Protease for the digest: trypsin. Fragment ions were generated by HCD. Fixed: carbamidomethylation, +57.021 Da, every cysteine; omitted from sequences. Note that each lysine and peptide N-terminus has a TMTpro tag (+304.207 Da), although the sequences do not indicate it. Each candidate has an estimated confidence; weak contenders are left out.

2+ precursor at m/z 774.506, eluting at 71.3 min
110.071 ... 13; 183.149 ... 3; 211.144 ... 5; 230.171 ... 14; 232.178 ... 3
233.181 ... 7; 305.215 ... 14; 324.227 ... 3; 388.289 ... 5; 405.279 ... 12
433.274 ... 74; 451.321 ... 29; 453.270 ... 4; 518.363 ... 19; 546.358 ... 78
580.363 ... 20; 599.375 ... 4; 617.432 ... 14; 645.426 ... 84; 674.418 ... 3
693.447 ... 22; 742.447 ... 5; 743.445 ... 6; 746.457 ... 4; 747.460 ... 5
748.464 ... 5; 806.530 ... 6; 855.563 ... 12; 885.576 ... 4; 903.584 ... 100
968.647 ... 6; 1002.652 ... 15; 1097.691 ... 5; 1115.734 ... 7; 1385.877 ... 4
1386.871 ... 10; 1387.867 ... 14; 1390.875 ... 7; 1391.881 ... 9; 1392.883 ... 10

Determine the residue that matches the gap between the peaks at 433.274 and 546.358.
The gap is 113.084, which matches leucine or isoleucine (L/I), residue mass 113.084.

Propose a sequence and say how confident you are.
{"QIVPLLEK": "99%"}

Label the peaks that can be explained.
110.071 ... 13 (?); 183.149 ... 3 (internal PL-CO); 211.144 ... 5 (internal PL); 230.171 ... 14 (?); 232.178 ... 3 (?)
233.181 ... 7 (?); 305.215 ... 14 (intact tag); 324.227 ... 3 (internal PLL); 388.289 ... 5 (?); 405.279 ... 12 (a1+)
433.274 ... 74 (b1+); 451.321 ... 29 (y1+); 453.270 ... 4 (internal PLLE); 518.363 ... 19 (a2+); 546.358 ... 78 (b2+)
580.363 ... 20 (y2+); 599.375 ... 4 (?); 617.432 ... 14 (a3+); 645.426 ... 84 (b3+); 674.418 ... 3 (?)
693.447 ... 22 (y3+); 742.447 ... 5 (?); 743.445 ... 6 (?); 746.457 ... 4 (?); 747.460 ... 5 (?)
748.464 ... 5 (?); 806.530 ... 6 (y4+); 855.563 ... 12 (b5+); 885.576 ... 4 (y5-H2O+); 903.584 ... 100 (y5+)
968.647 ... 6 (b6+); 1002.652 ... 15 (y6+); 1097.691 ... 5 (b7+); 1115.734 ... 7 (y7+); 1385.877 ... 4 (?)
1386.871 ... 10 (?); 1387.867 ... 14 (?); 1390.875 ... 7 (?); 1391.881 ... 9 (?); 1392.883 ... 10 (?)